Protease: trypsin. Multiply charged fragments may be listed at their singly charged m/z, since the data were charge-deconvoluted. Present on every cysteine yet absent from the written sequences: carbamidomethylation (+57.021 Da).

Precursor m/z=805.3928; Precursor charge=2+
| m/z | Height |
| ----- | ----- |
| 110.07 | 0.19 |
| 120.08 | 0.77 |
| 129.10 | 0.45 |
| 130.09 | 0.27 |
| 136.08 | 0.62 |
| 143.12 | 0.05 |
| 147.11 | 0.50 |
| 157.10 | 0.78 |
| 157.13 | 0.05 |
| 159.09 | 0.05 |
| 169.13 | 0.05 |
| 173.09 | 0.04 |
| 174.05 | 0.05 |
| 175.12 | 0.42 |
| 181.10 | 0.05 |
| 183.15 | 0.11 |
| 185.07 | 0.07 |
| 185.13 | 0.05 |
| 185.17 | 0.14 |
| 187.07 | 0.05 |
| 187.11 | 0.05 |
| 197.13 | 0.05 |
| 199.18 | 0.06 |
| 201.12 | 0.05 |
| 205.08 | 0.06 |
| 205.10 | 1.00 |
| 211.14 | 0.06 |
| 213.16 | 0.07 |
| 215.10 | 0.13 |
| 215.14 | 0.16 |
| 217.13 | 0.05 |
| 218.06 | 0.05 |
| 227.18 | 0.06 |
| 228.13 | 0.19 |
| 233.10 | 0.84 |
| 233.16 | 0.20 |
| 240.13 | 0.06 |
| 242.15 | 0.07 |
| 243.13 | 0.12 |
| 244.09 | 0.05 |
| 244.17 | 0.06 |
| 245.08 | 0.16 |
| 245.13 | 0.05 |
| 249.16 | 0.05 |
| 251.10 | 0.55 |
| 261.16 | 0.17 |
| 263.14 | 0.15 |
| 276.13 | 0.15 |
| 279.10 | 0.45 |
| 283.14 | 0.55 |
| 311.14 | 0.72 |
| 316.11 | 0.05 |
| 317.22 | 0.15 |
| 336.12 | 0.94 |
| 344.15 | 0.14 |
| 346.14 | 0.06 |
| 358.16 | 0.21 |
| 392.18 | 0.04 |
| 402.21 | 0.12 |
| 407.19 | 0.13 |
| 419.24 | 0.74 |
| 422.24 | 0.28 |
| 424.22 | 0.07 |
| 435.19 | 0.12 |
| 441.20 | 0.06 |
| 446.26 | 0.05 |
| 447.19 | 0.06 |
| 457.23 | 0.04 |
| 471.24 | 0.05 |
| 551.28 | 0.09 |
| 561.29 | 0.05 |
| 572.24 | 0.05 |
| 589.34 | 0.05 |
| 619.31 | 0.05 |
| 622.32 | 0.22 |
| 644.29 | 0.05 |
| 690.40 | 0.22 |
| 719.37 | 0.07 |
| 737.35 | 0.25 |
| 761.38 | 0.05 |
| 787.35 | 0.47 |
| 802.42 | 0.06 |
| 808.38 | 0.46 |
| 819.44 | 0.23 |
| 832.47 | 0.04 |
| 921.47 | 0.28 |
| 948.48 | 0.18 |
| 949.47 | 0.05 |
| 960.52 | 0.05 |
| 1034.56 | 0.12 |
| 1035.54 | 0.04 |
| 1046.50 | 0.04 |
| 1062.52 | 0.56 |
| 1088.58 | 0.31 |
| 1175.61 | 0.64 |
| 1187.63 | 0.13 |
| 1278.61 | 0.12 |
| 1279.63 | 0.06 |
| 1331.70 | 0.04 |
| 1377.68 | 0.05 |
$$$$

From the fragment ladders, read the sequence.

Precursor m/z 805.3928, charge 2+, neutral mass 1608.771 Da.

For the y series, read from the C-terminus and start from water plus a proton (19.018):
y1 147.11: +128.09 = K
y3 422.24: +275.13 = a gap consistent with F + Q, or K + M(+15.99)
y4 551.28: +129.04 = E
y5 622.32: +71.04 = A
y6 737.35: +115.03 = D
y7 808.38: +71.03 = A
y8 921.47: +113.09 = L/I
y9 1034.56: +113.09 = L/I
y11 1278.61: +244.05 = a gap consistent with D + E
y12 1377.68: +99.07 = V
Whole peptide (MH+) minus the last y ion: 232.10 = a gap consistent with M + T

The b-ion series, read from the N-terminus, with a start of 1.007 (one proton):
b2 233.10: +232.09 = a gap consistent with M + T
b4 447.19: +214.09 = a gap consistent with D + V

Joining the ladders at b 447.19 and y 1278.61: 115.01 = D
Joining the ladders at b 447.19 and y 1034.56: 129.04 = E

Putting the steps together: {232.09}VDELLADAE{275.13}K. This is not a full sequence. L stands for leucine or isoleucine, which have the same mass.

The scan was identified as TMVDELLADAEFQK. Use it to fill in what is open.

232.09 Da is TM, whose residues add up to 232.088.
275.13 Da is FQ, whose residues add up to 275.127.
Peptide mass: 1608.771 Da (calculated).

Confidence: very strong
Peak labels:
147.11: y1 +K
422.24: y3 +FQ
551.28: y4 +E
622.32: y5 +A
737.35: y6 +D
808.38: y7 +A
921.47: y8 +L
1034.56: y9 +L
1278.61: y11 +DE
1377.68: y12 +V
233.10: b2 +TM
447.19: b4 +VD
129.10: y1-H2O
130.09: y1-NH3
205.10: a2
316.11: int DAE
344.15: int VDE
346.14: int MVD
358.16: int DEL
457.23: int VDEL
471.24: int DELL
120.08: Imm-F